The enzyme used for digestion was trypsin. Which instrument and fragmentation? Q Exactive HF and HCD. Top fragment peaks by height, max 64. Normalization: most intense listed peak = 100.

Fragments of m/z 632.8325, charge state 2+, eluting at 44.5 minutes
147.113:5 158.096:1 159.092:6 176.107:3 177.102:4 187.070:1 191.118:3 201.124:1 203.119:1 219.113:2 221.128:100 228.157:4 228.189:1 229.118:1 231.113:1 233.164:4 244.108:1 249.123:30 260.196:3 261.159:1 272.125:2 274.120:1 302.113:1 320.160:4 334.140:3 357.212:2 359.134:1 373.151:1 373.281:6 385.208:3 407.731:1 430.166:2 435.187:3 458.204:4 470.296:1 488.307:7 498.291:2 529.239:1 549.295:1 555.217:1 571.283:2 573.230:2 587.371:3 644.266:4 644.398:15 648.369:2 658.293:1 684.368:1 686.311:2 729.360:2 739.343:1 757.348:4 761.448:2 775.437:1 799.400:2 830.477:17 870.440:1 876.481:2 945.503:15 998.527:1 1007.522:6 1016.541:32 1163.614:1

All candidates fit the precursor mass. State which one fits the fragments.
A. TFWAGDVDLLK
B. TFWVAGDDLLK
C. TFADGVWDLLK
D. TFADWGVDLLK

Choice D, TFADWGVDLLK. Matched b and y ions: 9 for A, 8 for B, 11 for C and 13 for D.

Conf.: very high
Labelled peaks: 147.113 [y1]; 159.092 [imm(W)]; 187.070 [AD internal]; 191.118 [FA-28 internal]; 201.124 [DL-28 internal]; 219.113 [FA internal]; 221.128 [a2]; 229.118 [DL internal]; 231.113 [b2-18]; 244.108 [WG internal]; 249.123 [b2]; 260.196 [y2]; 272.125 [GVD internal]; 274.120 [DW-28 internal]; 302.113 [DW internal]; 320.160 [b3]; 334.140 [FAD internal]; 359.134 [DWG internal]; 373.151 [ADW internal]; 373.281 [y3]; 385.208 [GVDL internal]; 435.187 [b4]; 458.204 [DWGV internal]; 470.296 [y4-18]; 488.307 [y4]; 587.371 [y5]; 644.398 [y6]; 830.477 [y7]; 945.503 [y8]; 998.527 [y9-18]; 1016.541 [y9]; 1163.614 [y10]